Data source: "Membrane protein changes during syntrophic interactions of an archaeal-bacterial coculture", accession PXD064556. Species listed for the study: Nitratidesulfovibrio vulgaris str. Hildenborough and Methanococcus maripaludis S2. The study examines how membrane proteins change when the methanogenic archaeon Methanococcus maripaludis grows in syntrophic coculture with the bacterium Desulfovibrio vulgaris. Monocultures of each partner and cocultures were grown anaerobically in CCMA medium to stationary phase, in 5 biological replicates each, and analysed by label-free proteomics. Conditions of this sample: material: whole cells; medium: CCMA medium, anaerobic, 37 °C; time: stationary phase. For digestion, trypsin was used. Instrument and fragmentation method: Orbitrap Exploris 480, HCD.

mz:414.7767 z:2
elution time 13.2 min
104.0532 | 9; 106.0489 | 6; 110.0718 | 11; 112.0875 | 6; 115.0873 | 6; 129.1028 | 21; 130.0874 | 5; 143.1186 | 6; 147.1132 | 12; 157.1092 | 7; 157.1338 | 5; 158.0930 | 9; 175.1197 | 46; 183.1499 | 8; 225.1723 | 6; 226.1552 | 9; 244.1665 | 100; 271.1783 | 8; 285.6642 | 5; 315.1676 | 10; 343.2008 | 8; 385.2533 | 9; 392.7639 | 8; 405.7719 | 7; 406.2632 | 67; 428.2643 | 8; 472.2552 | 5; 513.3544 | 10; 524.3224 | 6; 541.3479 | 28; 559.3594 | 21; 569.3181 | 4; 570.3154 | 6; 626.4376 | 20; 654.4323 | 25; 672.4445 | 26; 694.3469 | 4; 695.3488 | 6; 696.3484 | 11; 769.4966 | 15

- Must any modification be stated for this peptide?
  No.

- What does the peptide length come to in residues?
  7 residues long.

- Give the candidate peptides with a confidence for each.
  RIGTILR
How sure: 0.85
Runners-up: RLGTLLR (prob. 0.15)
The I/L forms fit the peaks equally well.

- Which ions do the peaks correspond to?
  112.0875  immonium R-17
157.1092  y1-18
158.0930  y1-17
175.1197  y1
271.1783  b5^2
405.7719  precursor-18^2
406.2632  precursor-17^2
428.2643  b4
513.3544  a5
524.3224  b5-17
541.3479  b5
559.3594  y5
626.4376  a6
654.4323  b6
672.4445  y6

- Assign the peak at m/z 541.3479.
  The m/z 541.3479 peak is b5, meaning the first 5 residues (RIGTI), charge 1+.